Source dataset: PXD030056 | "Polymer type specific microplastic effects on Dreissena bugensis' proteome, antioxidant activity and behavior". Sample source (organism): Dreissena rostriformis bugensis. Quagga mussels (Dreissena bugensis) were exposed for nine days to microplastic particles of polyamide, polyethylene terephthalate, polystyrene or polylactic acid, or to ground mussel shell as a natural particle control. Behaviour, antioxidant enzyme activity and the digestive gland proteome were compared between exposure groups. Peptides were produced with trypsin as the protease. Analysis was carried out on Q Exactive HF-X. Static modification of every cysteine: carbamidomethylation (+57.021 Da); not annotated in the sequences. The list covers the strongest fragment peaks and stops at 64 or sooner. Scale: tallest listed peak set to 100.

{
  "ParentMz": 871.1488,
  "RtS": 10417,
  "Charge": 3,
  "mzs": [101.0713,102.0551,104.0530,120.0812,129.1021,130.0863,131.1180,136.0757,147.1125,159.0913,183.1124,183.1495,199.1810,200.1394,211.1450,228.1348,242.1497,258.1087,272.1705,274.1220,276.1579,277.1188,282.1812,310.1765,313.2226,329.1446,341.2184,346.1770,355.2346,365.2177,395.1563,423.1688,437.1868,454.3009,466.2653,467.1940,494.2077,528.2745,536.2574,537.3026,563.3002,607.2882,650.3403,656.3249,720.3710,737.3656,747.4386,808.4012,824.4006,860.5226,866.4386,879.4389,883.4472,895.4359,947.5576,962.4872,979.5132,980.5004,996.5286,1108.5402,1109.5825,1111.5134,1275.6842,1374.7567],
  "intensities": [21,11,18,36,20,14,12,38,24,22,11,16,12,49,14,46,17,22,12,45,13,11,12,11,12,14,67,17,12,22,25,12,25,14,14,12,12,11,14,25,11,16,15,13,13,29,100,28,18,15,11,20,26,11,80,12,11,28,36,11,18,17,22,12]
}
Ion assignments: y1 147.1125, y3 365.2177, y3^2+ 183.1124, y4 466.2653, y5 537.3026, y7 747.4386, y8 860.5226, y9 947.5576, y12 1275.6842, y13 1374.7567, b2 228.1348, b3 341.2184, b4 454.3009, b8 883.4472, b9 996.5286, y1-H2O 129.1021, y1-NH3 130.0863, b9-NH3 979.5132, a2 200.1394, a3 313.2226, int(LP-CO) 183.1495, int(LP) 211.1450, int(LQ) 242.1497, int(QE) 258.1087, int(PIA) 282.1812, int(VDN) 329.1446, int(LLQ) 355.2346, Q immonium 101.0713, E immonium 102.0551, F immonium 120.0812
Call: NLLLQEGDLIQVDNVSLPIATFAK
Confidence: 99%
Mods: none; Molecular formula: C118H195N29O37; Monoisotopic mass: 2610.4269 Da; Explained intensity: 57%; Cleavages seen: 14 of 23; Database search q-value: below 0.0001; Protein: Ubiquitin fusion degradaton protein (DPMN_007715, A0A9D4MWP5); Residues: 69-92; Measured neutral mass: 2610.425 Da; Residues the ladder does not order: N1-L2, Q5-D8, I10-Q11, D13-V15, P18-I19, F22-A23